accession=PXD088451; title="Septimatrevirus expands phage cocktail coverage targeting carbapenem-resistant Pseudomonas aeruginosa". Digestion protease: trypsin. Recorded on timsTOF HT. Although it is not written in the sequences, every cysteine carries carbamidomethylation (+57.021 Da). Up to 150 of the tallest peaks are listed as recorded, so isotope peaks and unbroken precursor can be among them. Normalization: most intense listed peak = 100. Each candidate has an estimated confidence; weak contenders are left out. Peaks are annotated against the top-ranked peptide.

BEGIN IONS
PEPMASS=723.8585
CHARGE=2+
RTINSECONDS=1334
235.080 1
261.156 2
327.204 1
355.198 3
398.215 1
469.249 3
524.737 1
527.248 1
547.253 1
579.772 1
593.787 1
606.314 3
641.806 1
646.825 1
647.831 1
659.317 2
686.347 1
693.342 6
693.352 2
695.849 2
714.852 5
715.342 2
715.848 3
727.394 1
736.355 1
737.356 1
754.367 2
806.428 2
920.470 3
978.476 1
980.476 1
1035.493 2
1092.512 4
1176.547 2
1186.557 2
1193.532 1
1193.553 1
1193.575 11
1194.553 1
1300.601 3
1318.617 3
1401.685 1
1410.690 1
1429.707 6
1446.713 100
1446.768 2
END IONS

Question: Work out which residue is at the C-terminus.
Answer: Residue: lysine (K).

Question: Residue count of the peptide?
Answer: 14 residues long.

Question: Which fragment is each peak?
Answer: 261.156 = y(2); 327.204 = a(4); 355.198 = b(4); 398.215 = y(3); 469.249 = y(4); 527.248 = b(6); 593.787 = b(12) 2+; 606.314 = y(5); 641.806 = b(13)-H2O 2+; 646.825 = y(12) 2+; 686.347 = y(13)-H2O 2+; 693.342 = y(6); 714.852 = precursor-H2O 2+; 715.342 = precursor-NH3 2+; 715.848 = precursor-NH3 2+ iso1; 736.355 = b(8)-H2O; 737.356 = b(8)-H2O iso1; 754.367 = b(8); 806.428 = y(7); 920.470 = y(8); 978.476 = b(10); 1035.493 = y(9); 1092.512 = y(10); 1176.547 = y(11)-NH3; 1186.557 = b(12); 1193.575 = y(11); 1300.601 = b(13); 1446.713 = precursor

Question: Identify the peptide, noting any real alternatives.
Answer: GPVTGN[+0.9840]NISHAHNK
P(correct): 95%

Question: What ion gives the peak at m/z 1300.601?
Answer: m/z 1300.601: b(13), the first 13 residues (GPVTGNNISHAHN), charge 1+.

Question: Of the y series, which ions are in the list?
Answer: y2, y3, y4, y5, y6, y7, y8, y9, y10, y11 and y12.

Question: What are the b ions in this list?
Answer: b4, b6, b8, b10, b12 and b13.

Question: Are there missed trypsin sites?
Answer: No.